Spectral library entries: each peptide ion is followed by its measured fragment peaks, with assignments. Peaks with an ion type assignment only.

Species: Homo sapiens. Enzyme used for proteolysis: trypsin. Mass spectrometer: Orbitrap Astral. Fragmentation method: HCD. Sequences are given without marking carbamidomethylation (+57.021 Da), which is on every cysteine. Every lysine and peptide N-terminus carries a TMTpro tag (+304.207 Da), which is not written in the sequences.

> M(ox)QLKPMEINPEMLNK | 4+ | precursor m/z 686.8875
	305.213 : 8 [tag ion]
	341.144 : 9 [int(NPE)]
	358.142 : 20 [int(PME)]
	451.320 : 28 [y1]
	452.251 : 7 [b1]
	471.228 : 7 [int(PMEI)]
	548.338 : 10 [y2-NH3]
	563.349 : 100 [b4(2+)]
	565.362 : 44 [y2]
	580.307 : 5 [b2]
	585.266 : 15 [int(PMEIN)]
	677.406 : 8 [b6(2+)]
	678.445 : 21 [y3]
	682.630 : 12 [parent-NH3(4+)]
	693.400 : 7 [b3]
	732.919 : 5 [b7-H2O(2+)]
	741.919 : 32 [b7(2+)]
	798.465 : 18 [b8(2+)]
	809.485 : 23 [y4]
	855.479 : 57 [b9(2+)]
	968.536 : 13 [b11(2+)]
Reliability: firm, 99%

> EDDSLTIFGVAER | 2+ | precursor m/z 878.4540
	120.080 : 13 [immonium F]
	175.118 : 49 [y1]
	305.212 : 8 [tag ion]
	358.173 : 6 [y3-NH3]
	406.261 : 11 [a1]
	434.253 : 14 [b1]
	549.283 : 29 [b2]
	664.315 : 26 [b3]
	678.354 : 6 [y6]
	751.342 : 11 [b4]
	791.440 : 17 [y7]
	869.453 : 6 [parent-H2O(2+)]
	892.498 : 9 [y8]
	947.466 : 12 [b6-H2O]
	965.478 : 11 [b6]
	1092.599 : 100 [y10]
	1207.635 : 47 [y11]
	1322.664 : 19 [y12]
Reliability: firm, 99%

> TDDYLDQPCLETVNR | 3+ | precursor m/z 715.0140
	112.086 : 2 [immonium R-NH3]
	136.075 : 49 [immonium Y]
	175.119 : 22 [y1]
	183.113 : 3 [int(TV-H2O)]
	201.122 : 3 [int(TV)]
	229.117 : 13 [int(LD)]
	230.096 : 10 [int(PC-CO)]
	244.092 : 11 [int(DQ)]
	258.091 : 17 [int(PC)]
	272.134 : 9 [y2-NH3]
	274.122 : 3 [int(CL)]
	289.161 : 12 [y2]
	305.214 : 5 [tag ion]
	371.172 : 5 [int(PCL)]
	371.206 : 3 [y3-NH3]
	388.231 : 8 [y3]
	406.264 : 5 [b1]
	489.277 : 27 [y4]
	494.745 : 13 [y8(2+)]
	500.216 : 9 [int(PCLE)]
	521.292 : 6 [b2]
	549.768 : 4 [y9-H2O(2+)]
	601.268 : 5 [int(PCLET)]
	618.319 : 26 [y5]
	636.315 : 100 [b3]
	731.402 : 19 [y6]
	771.384 : 15 [a4]
	799.379 : 77 [b4]
	891.432 : 31 [y7]
	894.450 : 2 [b5-H2O]
	912.469 : 16 [b5]
	988.486 : 66 [y8]
	1027.487 : 31 [b6]
	1155.555 : 10 [b7]
	1231.573 : 5 [y10]
Reliability: firm, 99%